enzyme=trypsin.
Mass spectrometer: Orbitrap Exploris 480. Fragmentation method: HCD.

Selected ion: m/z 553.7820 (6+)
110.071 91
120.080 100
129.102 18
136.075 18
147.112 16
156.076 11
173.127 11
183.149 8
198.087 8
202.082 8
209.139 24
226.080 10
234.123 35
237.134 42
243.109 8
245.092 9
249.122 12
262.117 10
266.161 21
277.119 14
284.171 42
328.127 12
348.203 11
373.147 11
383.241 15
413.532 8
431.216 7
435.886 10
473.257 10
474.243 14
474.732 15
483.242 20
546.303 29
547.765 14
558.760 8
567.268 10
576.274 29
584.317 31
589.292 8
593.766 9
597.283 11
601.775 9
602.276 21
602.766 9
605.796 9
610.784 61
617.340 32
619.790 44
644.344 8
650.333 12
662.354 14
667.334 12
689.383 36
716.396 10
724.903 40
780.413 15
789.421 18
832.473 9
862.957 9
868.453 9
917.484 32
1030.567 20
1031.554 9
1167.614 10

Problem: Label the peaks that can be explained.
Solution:
  147.112 y1 +K
  284.171 y2 +H
  383.241 y3 +V
  546.303 y4 +Y
  617.340 y5 +A
  917.484 y8 +SNV
  1030.567 y9 +I
  1167.614 y10 +H
  584.317 y10 2+
  689.383 y12 2+ +PI
  724.903 y13 2+ +A
  789.421 y14 2+ +E
  862.957 y15 2+ +F
  237.134 b2 +HV
  483.242 b9 2+
  547.765 b10 2+ +E
  576.274 b11 2+ +G
  619.790 b12 2+ +S
  413.532 b12 3+
  129.102 y1-H2O
  266.161 y2-H2O
  780.413 y14-H2O 2+
  1031.554 y18-H2O 2+
  348.203 b3-NH3
  431.216 b8-NH3 2+
  474.243 b9-H2O 2+
  474.732 b9-NH3 2+
  567.268 b11-H2O 2+
  610.784 b12-H2O 2+
  667.334 b13-H2O 2+
  209.139 a2
  202.082 int. SN
  234.123 int. NF-CO
  243.109 int. QN
  249.122 int. FE-CO
  262.117 int. NF
  277.119 int. FE
  110.071 H immonium
  120.080 F immonium
  136.075 Y immonium

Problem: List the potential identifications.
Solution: HVKPSQSNSEGSIQNFEAPIHISNVAYVHK
Confidence in the match: firm

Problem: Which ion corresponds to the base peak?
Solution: m/z 120.080, ion F immonium, the immonium ion of phenylalanine.

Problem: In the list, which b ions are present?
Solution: b2, b9, b10, b11 and b12.

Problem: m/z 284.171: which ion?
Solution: The peak at m/z 284.171 comes from y2, that is, the last 2 residues (HK), charge 1+.

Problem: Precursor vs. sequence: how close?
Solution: That is an error of -3.2 ppm, since the calculated m/z is 553.7838.